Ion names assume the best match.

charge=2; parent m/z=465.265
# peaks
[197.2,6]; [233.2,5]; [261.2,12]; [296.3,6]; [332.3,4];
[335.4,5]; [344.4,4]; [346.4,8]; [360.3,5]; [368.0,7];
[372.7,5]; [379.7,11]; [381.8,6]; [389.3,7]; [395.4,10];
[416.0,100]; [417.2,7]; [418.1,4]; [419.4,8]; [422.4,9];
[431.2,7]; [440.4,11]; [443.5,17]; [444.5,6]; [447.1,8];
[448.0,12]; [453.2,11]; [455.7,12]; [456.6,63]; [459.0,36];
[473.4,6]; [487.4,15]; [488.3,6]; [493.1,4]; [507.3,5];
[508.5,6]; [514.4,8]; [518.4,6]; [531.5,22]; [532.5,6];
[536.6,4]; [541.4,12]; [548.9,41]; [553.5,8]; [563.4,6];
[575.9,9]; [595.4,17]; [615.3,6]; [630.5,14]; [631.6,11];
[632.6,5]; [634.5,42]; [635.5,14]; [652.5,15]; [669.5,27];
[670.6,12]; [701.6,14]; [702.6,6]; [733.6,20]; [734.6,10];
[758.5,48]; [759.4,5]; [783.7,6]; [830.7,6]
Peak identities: y5 (487.4), y6 (634.5), y7 (733.6), y8 (830.7), y8²⁺ (416.0), b2 (197.2), b3 (296.3), b4 (443.5), b5 (514.4), b6-H2O (553.5), parent-H2O²⁺ (456.6), b4 isotope (444.5), y5 isotope (488.3), y6 isotope (635.5), y7 isotope (734.6)
Candidate: VPVFAGSPR
Posterior probability: 0.98
PTMs: none
Matched intensity: 38%
Observed mass: 928.515 Da

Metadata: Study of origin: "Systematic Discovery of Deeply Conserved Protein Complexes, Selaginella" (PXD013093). The sample under study is from Selaginella moellendorffii. Experimental condition: run type: fraction series; material: green tissue; extract: native protein extract, size exclusion chromatography; fraction: SEC fraction 06. Proteins were proteolysed with trypsin. Spectra were acquired on Orbitrap Fusion Lumos. Fragments were measured at unit resolution, so match them within 0.5 m/z.